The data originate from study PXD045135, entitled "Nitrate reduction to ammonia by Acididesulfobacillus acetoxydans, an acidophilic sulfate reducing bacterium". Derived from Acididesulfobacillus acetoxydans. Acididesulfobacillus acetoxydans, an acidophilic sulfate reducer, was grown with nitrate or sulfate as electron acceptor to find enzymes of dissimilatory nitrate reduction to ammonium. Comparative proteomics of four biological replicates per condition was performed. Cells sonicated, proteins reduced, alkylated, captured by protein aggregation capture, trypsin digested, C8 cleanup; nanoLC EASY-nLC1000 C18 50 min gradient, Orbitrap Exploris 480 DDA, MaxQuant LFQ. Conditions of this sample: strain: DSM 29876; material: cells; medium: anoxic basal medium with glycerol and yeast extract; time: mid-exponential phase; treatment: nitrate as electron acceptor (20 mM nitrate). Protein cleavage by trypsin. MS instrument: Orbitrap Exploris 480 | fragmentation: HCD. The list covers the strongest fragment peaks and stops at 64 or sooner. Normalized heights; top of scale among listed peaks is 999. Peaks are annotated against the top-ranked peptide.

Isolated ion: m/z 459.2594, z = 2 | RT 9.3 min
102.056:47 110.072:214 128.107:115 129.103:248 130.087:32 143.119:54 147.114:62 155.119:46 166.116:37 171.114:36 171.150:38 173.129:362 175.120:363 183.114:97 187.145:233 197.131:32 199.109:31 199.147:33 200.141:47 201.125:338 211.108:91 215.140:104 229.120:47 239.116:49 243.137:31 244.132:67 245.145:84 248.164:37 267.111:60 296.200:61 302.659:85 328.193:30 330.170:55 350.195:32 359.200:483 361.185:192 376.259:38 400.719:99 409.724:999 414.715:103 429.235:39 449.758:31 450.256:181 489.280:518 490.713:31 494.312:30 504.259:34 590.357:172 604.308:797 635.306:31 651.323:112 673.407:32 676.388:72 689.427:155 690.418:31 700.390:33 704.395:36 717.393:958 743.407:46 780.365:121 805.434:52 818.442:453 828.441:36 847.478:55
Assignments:
- y7++, 409.724
- y6+, 717.393
- y5+, 604.308
- y4+, 489.280
- y6++, 359.200
- y7+, 818.442
- y1+, 175.120
- a2+, 173.129
- b2+, 201.125
- internal TL-CO, 187.145
- y3+, 361.185
- precursor-H2O++, 450.256
- internal TL, 215.140
- y7-H2O++, 400.719
- b2-H2O+, 183.114
- y5++, 302.659
- y4++, 245.145
- internal DK, 244.132
- b3-H2O+, 296.200
- internal TLD, 330.170
- internal LD, 229.120
- internal KA, 200.141
- b4+, 429.235
- internal TL-H2O, 197.131
- y6-H2O++, 350.195
Best match: VTLDKADR (high)
PTMs: none
Precursor mass error: +7.0 ppm
Matched intensity: 73%
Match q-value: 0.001
From protein: Phenylalanine--tRNA ligase beta subunit (pheT, A0A8S0WEA0)
Location: 296-303
Measured neutral mass: 916.504 Da
Termini: one end was not made by the enzyme
Order not shown by the fragments: A6-D7